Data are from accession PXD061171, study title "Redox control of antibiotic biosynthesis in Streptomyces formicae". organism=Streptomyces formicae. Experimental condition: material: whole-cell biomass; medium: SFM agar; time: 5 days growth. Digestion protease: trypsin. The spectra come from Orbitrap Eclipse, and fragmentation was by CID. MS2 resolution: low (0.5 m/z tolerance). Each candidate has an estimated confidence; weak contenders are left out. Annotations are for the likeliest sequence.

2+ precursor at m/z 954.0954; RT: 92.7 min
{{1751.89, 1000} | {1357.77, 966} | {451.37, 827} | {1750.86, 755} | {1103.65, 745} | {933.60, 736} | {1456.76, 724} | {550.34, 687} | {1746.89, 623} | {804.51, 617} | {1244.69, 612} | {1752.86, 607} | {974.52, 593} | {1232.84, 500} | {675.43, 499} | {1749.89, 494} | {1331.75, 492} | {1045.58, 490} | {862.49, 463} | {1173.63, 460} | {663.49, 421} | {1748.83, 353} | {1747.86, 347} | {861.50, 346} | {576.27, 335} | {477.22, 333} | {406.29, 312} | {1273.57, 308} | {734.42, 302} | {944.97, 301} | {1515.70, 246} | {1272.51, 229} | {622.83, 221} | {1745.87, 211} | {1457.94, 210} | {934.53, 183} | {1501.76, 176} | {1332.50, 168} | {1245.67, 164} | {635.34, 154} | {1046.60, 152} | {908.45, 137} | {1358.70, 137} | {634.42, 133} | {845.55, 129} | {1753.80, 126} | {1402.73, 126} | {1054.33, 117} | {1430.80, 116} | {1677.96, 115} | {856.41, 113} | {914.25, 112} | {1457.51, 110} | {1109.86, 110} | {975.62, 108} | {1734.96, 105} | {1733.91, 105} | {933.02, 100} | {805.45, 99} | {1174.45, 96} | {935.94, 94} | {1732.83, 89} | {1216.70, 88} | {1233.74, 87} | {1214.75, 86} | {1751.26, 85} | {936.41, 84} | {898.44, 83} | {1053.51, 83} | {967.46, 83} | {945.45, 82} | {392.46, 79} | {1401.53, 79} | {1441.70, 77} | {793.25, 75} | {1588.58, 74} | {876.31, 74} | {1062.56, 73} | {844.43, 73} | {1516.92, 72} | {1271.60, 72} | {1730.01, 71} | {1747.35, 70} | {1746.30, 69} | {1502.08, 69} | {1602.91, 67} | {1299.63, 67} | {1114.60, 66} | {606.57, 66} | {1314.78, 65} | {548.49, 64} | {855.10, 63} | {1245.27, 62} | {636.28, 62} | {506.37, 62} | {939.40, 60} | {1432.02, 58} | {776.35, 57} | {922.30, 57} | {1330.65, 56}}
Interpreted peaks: 451.37: y1; 550.34: y2; 663.49: y3; 734.42: y4; 862.49: y5; 933.60: y6; 1103.65: y8; 1232.84: y9; 1331.75: y10; 1430.80: y11; 1501.76: y12; 406.29: b1; 477.22: b2; 576.27: b3; 675.43: b4; 804.51: b5; 861.50: b6; 974.52: b7; 1045.58: b8; 1173.63: b9; 1244.69: b10; 1357.77: b11; 1456.76: b12; 845.55: y5-NH3; 1214.75: y9-H2O; 1314.78: y10-NH3; 776.35: a5; 1216.70: a10; 944.97: parent-H2O(2+); 805.45: b5 iso1; 934.53: y6 iso1; 975.62: b7 iso1; 1174.45: b9 iso1; 1233.74: y9 iso1; 1358.70: b11 iso1
Candidate peptides:
1) [+304.2071]-TAVVEGLAQAIVK[+304.2071]	very high, 99%
Chemical formula: C74[13C]14H153N17[15N]4O24; Precursor mass error: +0.7 ppm; Backbone bonds with an ion: 12 of 12; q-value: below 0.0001; Observed mass: 1906.176 Da; Stretches of unproven order: none